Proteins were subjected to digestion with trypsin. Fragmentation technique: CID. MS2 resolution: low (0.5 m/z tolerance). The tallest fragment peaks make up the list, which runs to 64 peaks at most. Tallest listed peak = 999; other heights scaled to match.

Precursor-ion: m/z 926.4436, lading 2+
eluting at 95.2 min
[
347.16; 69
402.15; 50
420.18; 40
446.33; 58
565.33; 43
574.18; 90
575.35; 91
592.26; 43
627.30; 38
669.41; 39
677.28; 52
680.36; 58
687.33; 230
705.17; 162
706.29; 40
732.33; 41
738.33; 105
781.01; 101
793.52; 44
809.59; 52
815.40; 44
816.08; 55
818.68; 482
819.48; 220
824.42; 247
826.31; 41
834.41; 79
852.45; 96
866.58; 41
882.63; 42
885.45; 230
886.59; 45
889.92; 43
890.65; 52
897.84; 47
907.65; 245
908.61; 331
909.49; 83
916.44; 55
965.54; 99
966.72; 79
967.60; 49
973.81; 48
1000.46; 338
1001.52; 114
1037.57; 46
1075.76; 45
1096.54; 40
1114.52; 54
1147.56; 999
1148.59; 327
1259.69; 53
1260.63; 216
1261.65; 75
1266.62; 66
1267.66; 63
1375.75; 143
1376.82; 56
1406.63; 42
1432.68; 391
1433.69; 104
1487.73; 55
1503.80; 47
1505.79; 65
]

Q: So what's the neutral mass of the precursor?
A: That works out to 1850.873 Da: (m/z − 1.00728) × 2.

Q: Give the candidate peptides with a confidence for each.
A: GFSGAGDIFDFYEVTVK, 99%

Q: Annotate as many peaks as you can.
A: 347.16 -> y3, 402.15 -> b5-18, 420.18 -> b5, 446.33 -> y4, 574.18 -> b7-18, 575.35 -> y5, 592.26 -> b7, 677.28 -> a8, 687.33 -> b8-18, 705.17 -> b8, 706.29 -> b8 M+1, 738.33 -> y6, 781.01 -> y14^2, 824.42 -> y15^2 or a9, 834.41 -> b9-18, 852.45 -> b9, 885.45 -> y7, 886.59 -> y7 M+1, 1000.46 -> y8, 1001.52 -> y8 M+1, 1096.54 -> b11-18, 1114.52 -> b11, 1147.56 -> y9, 1148.59 -> y9 M+1, 1260.63 -> y10, 1261.65 -> y10 M+1, 1375.75 -> y11, 1376.82 -> y11 M+1, 1406.63 -> b13, 1432.68 -> y12, 1433.69 -> y12 M+1, 1487.73 -> b14-18, 1503.80 -> y13

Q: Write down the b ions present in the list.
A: b5, b7, b8, b9, b11 and b13.